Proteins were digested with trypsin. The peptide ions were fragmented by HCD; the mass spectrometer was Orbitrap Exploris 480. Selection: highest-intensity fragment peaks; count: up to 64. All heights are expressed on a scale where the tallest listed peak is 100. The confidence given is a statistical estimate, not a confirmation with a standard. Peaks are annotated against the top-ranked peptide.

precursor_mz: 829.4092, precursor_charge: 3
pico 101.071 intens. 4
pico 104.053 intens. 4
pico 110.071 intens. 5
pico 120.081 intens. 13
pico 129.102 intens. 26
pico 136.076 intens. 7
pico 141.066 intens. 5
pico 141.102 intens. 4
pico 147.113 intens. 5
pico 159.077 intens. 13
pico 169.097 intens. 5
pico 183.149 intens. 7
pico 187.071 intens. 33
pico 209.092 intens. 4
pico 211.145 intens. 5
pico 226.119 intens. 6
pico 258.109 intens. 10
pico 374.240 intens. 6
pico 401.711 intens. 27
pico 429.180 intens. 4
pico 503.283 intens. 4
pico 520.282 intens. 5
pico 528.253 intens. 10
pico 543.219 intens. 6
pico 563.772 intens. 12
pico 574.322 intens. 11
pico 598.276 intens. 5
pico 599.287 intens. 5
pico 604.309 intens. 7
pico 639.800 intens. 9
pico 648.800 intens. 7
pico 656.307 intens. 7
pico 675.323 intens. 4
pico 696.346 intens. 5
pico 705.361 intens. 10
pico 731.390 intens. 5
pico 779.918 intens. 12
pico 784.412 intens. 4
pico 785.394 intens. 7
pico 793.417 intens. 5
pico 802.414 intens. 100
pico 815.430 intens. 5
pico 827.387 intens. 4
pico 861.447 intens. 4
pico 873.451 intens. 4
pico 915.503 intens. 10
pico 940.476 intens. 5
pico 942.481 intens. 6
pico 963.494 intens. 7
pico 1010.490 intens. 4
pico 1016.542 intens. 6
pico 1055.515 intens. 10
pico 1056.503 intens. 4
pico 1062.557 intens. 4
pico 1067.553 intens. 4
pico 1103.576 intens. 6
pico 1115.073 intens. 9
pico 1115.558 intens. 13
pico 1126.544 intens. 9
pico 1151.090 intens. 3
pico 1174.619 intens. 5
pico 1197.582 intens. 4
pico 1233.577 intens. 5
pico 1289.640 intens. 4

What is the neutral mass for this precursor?
First m/z − 1.00728, then × 3: 2485.206 Da.

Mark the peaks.
mz,ion
147.113,y1
374.240,y3
503.283,y4
574.322,y5
705.361,y6
802.414,y7
401.711,y7++
915.503,y8
1016.542,y9
1103.576,y10
1174.619,y11
1289.640,y12
187.071,b2
258.109,b3
1197.582,b11
599.287,b11++
129.102,y1-H2O
784.412,y7-H2O
785.394,y7-NH3
159.077,a2
141.102,internal AP-CO
169.097,internal AP
183.149,internal PL-CO
211.145,internal PL
429.180,internal PMAE
656.307,internal PMAENL
696.346,internal PLFNSH
104.053,imm. M
110.071,imm. H
120.081,imm. F

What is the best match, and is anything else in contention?
GEAPLFNSHMLDASTLPMAENLK
Assignment confidence: confident, 99%